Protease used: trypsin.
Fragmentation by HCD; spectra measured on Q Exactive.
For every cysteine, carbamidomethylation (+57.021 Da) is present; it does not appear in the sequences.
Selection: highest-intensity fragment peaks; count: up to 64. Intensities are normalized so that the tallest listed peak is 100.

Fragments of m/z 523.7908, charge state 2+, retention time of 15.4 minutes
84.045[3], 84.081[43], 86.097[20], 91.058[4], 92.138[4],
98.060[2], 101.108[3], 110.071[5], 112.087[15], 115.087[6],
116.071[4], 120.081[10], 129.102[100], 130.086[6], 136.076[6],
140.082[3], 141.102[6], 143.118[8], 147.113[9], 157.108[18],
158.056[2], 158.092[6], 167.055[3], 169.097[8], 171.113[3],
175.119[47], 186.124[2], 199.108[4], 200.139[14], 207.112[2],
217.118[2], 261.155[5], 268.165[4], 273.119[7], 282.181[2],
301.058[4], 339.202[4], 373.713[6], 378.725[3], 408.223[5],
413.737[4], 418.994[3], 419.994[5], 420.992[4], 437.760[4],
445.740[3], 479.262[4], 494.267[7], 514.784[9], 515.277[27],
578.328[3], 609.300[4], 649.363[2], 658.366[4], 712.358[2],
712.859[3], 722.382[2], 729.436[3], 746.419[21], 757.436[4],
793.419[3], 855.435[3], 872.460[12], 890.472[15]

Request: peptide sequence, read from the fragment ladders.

The neutral mass calculated from the precursor m/z 523.7908 and charge 2+ is 1045.567 Da.

y-ion ladder, read starting at the C-terminus, from H2O plus a proton (19.018):
y1 175.119: +156.101 = R
y 609.300: +434.181 = a stretch that the mass alone does not identify
y 722.382: +113.082 = L/I
y 793.419: +71.037 = A
y 890.472: +97.053 = P
How far from the last y ion to MH+? 156.10 = R

b ladder, starting at 1.007 for a proton, read from the N-terminus:
b 658.366: +657.359 = a stretch that the mass alone does not identify
b 757.436: +99.070 = V
b 872.460: +115.024 = D
Gap between the last b ion and the whole peptide (MH+, less water): 156.10 = R

Joining the ladders at b 658.366 and y 609.300: 220.08 = possibly G + Y (order not shown)

Result: RPAL<220.08>VDR, incomplete where a mass is shown. Mass does not tell L from I, so L stands for either.

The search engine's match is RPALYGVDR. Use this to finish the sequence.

220.08 Da is YG, whose residues add up to 220.085.
Its calculated mass is 1045.567 Da, and the precursor gives 1045.567.

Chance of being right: 0.99
Explained peaks:
m/z 175.119: y1
m/z 609.300: y5
m/z 722.382: y6
m/z 793.419: y7
m/z 890.472: y8
m/z 445.740: y8^2+
m/z 658.366: b6
m/z 757.436: b7
m/z 872.460: b8
m/z 157.108: y1-H2O
m/z 158.092: y1-NH3
m/z 273.119: y2-NH3
m/z 855.435: b8-NH3
m/z 729.436: a7
m/z 514.784: prec-H2O^2+
m/z 515.277: prec-NH3^2+
m/z 282.181: internal-PAL
m/z 86.097: imm. L/I
m/z 112.087: imm. R-NH3
m/z 136.076: imm. Y